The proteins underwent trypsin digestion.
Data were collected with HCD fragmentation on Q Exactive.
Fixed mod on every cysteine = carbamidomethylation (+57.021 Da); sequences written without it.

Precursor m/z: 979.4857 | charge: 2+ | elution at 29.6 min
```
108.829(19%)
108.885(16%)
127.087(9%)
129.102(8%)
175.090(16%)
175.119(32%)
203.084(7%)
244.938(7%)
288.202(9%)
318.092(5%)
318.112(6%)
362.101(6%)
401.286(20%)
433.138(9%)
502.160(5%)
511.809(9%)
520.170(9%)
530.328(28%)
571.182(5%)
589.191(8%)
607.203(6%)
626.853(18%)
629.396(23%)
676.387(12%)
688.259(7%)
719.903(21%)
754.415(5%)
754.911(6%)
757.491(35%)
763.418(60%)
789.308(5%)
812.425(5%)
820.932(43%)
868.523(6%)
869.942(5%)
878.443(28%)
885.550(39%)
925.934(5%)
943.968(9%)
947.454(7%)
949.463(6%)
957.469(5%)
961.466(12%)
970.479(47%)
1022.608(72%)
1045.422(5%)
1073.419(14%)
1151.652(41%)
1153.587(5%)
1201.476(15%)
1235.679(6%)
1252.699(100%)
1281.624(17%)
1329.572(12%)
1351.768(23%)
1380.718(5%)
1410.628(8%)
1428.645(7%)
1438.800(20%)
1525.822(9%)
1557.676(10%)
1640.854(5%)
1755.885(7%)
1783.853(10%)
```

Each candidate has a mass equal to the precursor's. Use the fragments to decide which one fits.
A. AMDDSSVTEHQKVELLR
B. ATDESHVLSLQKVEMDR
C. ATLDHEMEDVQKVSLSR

A fits best.

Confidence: 0.99
Labelled peaks:
175.090,a2
175.119,y1
203.084,b2
288.202,y2
318.092,DDS internal
318.112,b3
362.101,MDD internal
401.286,y3
433.138,b4
502.160,b5-H2O
511.809,y8++
520.170,b5
530.328,y4
589.191,b6-H2O
607.203,b6
626.853,y10++
629.396,y5
676.387,y11++
688.259,b7-H2O
719.903,y12++
754.415,y13-H2O++
754.911,y13-NH3++
757.491,y6
763.418,y13++
789.308,b8-H2O
812.425,y14-NH3++
820.932,y14++
868.523,y7-NH3
878.443,y15++
885.550,y7
943.968,y16++
970.479,prec-H2O++
1022.608,y8
1045.422,a10
1073.419,b10
1151.652,y9
1201.476,b11
1235.679,y10-NH3
1252.699,y10
1329.572,b12
1351.768,y11
1410.628,b13-H2O
1428.645,b13
1438.800,y12
1525.822,y13
1557.676,b14
1640.854,y14
1755.885,y15
1783.853,b16